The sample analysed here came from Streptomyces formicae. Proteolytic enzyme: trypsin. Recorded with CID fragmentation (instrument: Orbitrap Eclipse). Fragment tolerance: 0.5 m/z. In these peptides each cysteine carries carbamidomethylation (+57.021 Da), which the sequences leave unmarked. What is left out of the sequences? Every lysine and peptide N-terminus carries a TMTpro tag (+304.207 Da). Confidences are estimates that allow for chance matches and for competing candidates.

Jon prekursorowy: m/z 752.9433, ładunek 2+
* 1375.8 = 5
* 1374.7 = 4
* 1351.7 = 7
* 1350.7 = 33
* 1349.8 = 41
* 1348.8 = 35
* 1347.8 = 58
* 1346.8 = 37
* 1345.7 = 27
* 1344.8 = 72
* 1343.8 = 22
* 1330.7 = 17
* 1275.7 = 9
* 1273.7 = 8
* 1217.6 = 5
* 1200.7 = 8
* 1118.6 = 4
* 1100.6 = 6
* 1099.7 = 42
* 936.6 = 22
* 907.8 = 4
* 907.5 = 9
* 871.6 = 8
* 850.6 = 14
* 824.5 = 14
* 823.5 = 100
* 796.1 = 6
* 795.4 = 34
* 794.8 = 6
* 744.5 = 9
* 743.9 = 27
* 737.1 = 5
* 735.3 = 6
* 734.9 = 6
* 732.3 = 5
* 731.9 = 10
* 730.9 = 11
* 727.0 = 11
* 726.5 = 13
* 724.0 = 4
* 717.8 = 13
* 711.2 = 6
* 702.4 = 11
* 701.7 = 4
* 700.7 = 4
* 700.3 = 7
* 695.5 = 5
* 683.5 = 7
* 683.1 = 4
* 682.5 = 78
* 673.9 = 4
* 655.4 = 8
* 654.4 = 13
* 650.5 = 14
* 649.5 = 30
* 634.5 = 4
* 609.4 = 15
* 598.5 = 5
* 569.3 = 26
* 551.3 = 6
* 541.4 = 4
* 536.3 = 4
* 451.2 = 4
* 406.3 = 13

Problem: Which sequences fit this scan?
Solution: TYLPAGPNVLR 99%

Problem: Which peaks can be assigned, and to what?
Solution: 598.5 y5 | 726.5 y7 +AG | 823.5 y8 +P | 936.6 y9 +L | 1099.7 y10 +Y | 406.3 b1 +T | 569.3 b2 +Y | 682.5 b3 +L | 850.6 b5 +PA | 907.5 b6 +G | 1118.6 b8 +PN | 1217.6 b9 +V | 1330.7 b10 +L | 551.3 b2-H2O | 1200.7 b9-NH3 | 541.4 a2 | 654.4 a3 | 743.9 parent-H2O^2 | 824.5 y8 M+1

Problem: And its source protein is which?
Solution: Uracil-DNA glycosylase (ung, A0A291Q3C2), residues 41 to 51.

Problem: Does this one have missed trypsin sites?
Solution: It has none.

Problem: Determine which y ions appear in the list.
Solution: y5, y7, y8, y9 and y10.

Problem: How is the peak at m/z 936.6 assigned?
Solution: The peak at m/z 936.6 is assigned to y9, which represents the last 9 residues (LPAGPNVLR), charge 1+.